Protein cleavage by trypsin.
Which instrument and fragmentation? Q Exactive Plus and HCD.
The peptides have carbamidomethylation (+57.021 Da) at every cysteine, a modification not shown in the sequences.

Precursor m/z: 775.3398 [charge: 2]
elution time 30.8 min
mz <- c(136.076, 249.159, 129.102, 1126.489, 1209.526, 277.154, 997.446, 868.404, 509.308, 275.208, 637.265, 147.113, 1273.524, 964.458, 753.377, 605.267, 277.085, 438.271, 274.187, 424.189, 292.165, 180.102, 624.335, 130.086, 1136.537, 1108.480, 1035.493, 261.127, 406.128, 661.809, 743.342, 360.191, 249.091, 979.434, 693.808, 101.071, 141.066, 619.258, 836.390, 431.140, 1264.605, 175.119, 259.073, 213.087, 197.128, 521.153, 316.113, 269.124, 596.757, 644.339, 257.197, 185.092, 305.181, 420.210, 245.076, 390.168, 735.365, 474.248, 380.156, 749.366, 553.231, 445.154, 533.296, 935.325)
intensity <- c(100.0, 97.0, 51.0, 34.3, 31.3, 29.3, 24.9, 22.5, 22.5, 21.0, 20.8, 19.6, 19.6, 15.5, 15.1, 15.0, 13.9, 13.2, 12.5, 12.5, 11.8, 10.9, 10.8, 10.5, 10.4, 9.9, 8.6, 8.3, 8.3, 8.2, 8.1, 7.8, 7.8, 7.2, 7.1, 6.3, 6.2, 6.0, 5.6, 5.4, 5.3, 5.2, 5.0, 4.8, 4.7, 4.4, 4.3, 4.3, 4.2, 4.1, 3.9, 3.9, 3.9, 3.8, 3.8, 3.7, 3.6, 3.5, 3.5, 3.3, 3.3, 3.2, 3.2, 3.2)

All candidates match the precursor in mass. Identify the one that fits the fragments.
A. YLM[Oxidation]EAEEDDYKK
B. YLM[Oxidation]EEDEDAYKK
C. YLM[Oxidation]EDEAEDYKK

Answer B: YLM[Oxidation]EEDEDAYKK. Tally of matched b and y ions: 11 for A, 15 for B and 12 for C.

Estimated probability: 99%
Fragment matches: Y immonium = 136.076, a2 = 249.159, y1-H2O = 129.102, y9 = 1126.489, y10-CH4SO = 1209.526, b2 = 277.154, y8 = 997.446, y7 = 868.404, y4 = 509.308, y2 = 275.208, y10^2+ = 637.265, y1 = 147.113, y10 = 1273.524, y6 = 753.377, y10-CH4SO^2+ = 605.267, int M[Oxidation]E = 277.085, y3 = 438.271, b3 = 424.189, int YK = 292.165, y5 = 624.335, y1-NH3 = 130.086, y9-H2O = 1108.480, int LM[Oxidation] = 261.127, int M[Oxidation]EE = 406.128, y11-CH4SO^2+ = 661.809, precursor-CH4SO^2+ = 743.342, b3-CH4SO = 360.191, int M[Oxidation]E-CO = 249.091, y8-H2O = 979.434, y11^2+ = 693.808, int DEDA = 431.140, int M[Oxidation]E-H2O = 259.073, int M[Oxidation]EED = 521.153, int EDA = 316.113, y2-H2O = 257.197, int ED = 245.076, int LM[Oxidation]E = 390.168, y6-H2O = 735.365, b4 = 553.231